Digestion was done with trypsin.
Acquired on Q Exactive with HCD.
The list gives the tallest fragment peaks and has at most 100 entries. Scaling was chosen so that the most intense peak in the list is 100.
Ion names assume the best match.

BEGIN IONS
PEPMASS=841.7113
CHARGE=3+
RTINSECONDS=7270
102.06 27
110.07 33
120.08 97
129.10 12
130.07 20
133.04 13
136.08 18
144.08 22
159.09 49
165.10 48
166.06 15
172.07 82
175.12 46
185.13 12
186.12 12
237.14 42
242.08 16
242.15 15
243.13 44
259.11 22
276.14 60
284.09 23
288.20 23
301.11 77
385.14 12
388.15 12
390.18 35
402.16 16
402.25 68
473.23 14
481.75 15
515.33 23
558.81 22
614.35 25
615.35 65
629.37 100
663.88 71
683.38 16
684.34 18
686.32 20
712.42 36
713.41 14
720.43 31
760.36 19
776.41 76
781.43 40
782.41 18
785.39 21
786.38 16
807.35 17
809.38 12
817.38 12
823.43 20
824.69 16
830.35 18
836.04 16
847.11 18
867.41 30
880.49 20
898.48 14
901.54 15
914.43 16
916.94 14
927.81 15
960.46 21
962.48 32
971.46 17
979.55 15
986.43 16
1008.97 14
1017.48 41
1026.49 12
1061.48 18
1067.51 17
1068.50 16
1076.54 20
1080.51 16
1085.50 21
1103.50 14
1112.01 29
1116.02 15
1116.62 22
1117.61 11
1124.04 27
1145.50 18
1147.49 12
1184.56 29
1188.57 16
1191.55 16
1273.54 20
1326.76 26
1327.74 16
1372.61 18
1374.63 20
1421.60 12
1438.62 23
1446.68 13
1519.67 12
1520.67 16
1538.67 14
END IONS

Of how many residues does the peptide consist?
A total of 21 residues.

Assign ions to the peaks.
  175.12 y1 +R
  288.20 y2 +L
  402.25 y3 +N
  515.33 y4 +I
  629.37 y5 +N
  776.41 y6 +M(ox)
  962.48 y7 +W
  481.75 y7^2
  1076.54 y8 +N
  1191.55 y9 +D
  1438.62 y11 +SC(cam)
  1061.48 y17^2
  1112.01 y18^2 +T
  172.07 b2 +NG
  301.11 b3 +E
  402.16 b4 +T
  986.43 b9
  1085.50 b10 +V
  473.23 y7-NH3^2
  1374.63 y11-CH4SO
  1421.60 y11-NH3
  1519.67 y12-H2O
  1520.67 y12-NH3
  817.38 y13-NH3^2
  914.43 y15-NH3^2
  1103.50 y18-NH3^2
  284.09 b3-NH3
  385.14 b4-NH3
  144.08 a2
  836.04 parent-NH3^3
  102.06 Imm-E
  110.07 Imm-H
  133.04 Imm-C(cam)
  136.08 Imm-Y
  159.09 Imm-W

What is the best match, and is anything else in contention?
NGETYNGHLVSC(cam)DNWM(ox)NINLR (confidence 99%)
Likely interfering peptide: FQNVNSVTLFVQSNHGDEETTR [z=3] - b2 276.14, b3 390.18, y7 807.35, y11 1273.54, y12 1372.61